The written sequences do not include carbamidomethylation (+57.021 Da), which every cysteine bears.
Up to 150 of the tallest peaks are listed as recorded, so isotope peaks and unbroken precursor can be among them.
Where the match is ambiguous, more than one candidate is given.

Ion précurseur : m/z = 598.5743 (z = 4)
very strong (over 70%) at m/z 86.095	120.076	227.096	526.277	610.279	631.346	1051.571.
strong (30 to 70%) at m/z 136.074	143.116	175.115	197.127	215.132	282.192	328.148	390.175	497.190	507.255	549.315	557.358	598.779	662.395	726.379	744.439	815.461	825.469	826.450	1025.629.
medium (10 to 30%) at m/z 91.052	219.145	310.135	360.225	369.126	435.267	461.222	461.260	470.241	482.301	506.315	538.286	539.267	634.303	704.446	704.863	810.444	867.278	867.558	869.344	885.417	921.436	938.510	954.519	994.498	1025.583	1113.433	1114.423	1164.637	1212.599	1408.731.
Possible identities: {"GIAYVEFVDVSSVPLAIGLTGQR": "60%"}
Precursor neutral mass: 2390.268 Da
Fragment ions: Imm-L/I = 86.095 | y6 = 631.346 | Imm-Y = 136.074 | y7 = 744.439 | y10 = 1025.629 | y8 = 815.461 | a2 = 143.116 | b9 = 994.498

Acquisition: The sample was prepared from Homo sapiens. Experimental condition: material: induced pluripotent stem cells; strain: 32R1-P32. Digestion enzyme: trypsin. Instrument | TripleTOF 5600.